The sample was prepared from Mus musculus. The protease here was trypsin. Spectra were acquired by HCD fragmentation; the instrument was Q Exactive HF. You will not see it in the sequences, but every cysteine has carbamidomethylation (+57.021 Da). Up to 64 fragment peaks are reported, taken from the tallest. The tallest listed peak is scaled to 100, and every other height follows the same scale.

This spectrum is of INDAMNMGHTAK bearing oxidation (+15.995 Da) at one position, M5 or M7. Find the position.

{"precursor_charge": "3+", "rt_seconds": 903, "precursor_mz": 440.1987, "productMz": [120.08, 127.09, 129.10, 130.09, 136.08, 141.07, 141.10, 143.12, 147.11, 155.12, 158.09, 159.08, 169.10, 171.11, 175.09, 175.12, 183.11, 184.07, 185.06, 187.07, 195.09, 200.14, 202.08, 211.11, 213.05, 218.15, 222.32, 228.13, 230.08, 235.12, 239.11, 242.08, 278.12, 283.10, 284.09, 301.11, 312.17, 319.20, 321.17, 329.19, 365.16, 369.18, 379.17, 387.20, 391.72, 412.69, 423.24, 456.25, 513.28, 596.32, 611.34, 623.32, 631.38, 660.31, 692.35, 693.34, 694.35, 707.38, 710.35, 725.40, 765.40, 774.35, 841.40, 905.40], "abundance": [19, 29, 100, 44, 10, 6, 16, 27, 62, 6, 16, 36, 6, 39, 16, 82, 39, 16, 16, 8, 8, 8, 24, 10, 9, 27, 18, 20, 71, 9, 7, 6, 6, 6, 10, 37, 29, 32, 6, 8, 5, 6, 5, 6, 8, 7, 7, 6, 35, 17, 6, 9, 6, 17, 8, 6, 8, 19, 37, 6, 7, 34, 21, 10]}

Site: M7. Peptide: INDAMNM(ox)GHTAK. With the modification on M7 there is a fit to y6 at 660.31 and y7 at 774.35; with it on M5 there is not.

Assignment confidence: very strong
Annotation: 129.10 = y1-H2O; 130.09 = y1-NH3; 147.11 = y1; 200.14 = a2; 211.11 = b2-NH3; 218.15 = y2; 228.13 = b2; 301.11 = internal NDA; 319.20 = y3; 379.17 = y7-NH3++; 456.25 = y4; 513.28 = y5; 596.32 = y6-CH4SO; 660.31 = y6; 710.35 = y7-CH4SO; 774.35 = y7; 841.40 = y8-CH4SO; 905.40 = y8